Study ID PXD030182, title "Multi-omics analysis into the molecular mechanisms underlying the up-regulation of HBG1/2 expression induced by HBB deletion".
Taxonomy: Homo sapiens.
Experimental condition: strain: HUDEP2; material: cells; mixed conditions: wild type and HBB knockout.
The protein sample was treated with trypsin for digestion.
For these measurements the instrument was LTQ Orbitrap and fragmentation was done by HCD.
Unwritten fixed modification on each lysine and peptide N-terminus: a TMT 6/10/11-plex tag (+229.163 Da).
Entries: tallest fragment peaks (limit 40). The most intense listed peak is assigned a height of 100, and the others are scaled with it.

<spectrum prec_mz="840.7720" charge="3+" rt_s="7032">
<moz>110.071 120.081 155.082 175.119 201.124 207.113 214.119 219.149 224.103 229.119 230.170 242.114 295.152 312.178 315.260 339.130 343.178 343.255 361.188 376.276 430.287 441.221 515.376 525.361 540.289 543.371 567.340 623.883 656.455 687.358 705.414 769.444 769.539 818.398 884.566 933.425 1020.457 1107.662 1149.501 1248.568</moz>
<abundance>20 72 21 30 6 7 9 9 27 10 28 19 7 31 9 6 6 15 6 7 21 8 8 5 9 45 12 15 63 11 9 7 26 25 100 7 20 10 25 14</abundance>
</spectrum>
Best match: ISLLLDPGSFVESDMFVEHR
Estimated probability: 0.99
Mods: only the fixed ones
Elemental formula: C111[13C]4H179N26[15N]O34S
Share of listed intensity explained: 88%
Bond coverage: 16 of 19
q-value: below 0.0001
Taxon: Homo sapiens
Observed mass: 2519.294 Da
Peak assignments: b6 at 884.57 | imm(F) at 120.08 | b4 at 656.46 | b3 at 543.37 | y2 at 312.18 | y1 at 175.12 | intact tag at 230.17 | int. PGS-H2O at 224.10 | b5 at 769.54 | y9 at 1149.50 | y6 at 818.40 | int. PG at 155.08 | b2 at 430.29 | y8 at 1020.46 | imm(H) at 110.07 | int. PGS at 242.11 | b1 at 343.26 | y10 at 1248.57 | y5 at 687.36 | int. LD at 229.12 | b9-H2O at 1107.66 | a1 at 315.26 | y4 at 540.29 | a3 at 515.38 | y3 at 441.22 | y2-NH3 at 295.15 | y7 at 933.43 | int. SL at 201.12 | b3-H2O at 525.36